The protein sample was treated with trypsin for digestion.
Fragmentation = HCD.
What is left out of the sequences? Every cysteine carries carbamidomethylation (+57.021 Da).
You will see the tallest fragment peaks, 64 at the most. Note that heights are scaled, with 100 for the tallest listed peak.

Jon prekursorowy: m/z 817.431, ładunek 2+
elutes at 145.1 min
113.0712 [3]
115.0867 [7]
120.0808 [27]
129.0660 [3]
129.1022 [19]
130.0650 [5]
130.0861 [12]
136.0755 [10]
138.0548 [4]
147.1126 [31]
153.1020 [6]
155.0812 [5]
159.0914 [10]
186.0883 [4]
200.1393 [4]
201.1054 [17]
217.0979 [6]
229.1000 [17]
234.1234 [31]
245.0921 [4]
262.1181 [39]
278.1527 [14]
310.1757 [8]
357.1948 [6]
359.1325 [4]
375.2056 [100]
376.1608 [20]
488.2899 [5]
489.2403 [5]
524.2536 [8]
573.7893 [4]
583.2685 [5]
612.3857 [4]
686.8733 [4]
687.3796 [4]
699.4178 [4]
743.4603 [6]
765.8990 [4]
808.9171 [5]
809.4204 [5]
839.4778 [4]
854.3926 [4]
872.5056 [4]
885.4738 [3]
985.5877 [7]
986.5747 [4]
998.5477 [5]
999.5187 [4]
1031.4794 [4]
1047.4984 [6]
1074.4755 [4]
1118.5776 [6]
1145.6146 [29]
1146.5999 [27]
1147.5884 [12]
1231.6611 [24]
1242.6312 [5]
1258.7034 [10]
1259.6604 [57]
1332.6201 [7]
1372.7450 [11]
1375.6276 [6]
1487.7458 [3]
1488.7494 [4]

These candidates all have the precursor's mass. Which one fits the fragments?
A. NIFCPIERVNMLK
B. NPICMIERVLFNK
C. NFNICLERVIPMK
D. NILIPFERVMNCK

C
Matched ions (b and y): 4 for A, 2 for B, 19 for C and 2 for D.

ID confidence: almost certain
Fragment ions:
- F immonium, 120.0808
- y1-18, 129.1022
- y1-17, 130.0861
- y1, 147.1126
- PM-28 internal, 201.1054
- PM internal, 229.1000
- a2, 234.1234
- b2-17, 245.0921
- b2, 262.1181
- y2, 278.1527
- y3-18, 357.1948
- b3-17, 359.1325
- y3, 375.2056
- b3, 376.1608
- y4, 488.2899
- b4, 489.2403
- b8^2+, 524.2536
- b9^2+, 573.7893
- y11^2+, 686.8733
- y11^2+ isotope, 687.3796
- y6, 743.4603
- parent-17^2+, 808.9171
- parent-17^2+ isotope, 809.4204
- y7, 872.5056
- y8, 985.5877
- b8, 1047.4984
- y9, 1145.6146
- a10, 1231.6611
- b10-17, 1242.6312
- y10, 1258.7034
- b10, 1259.6604
- y11, 1372.7450
- b12, 1487.7458
- b12 isotope, 1488.7494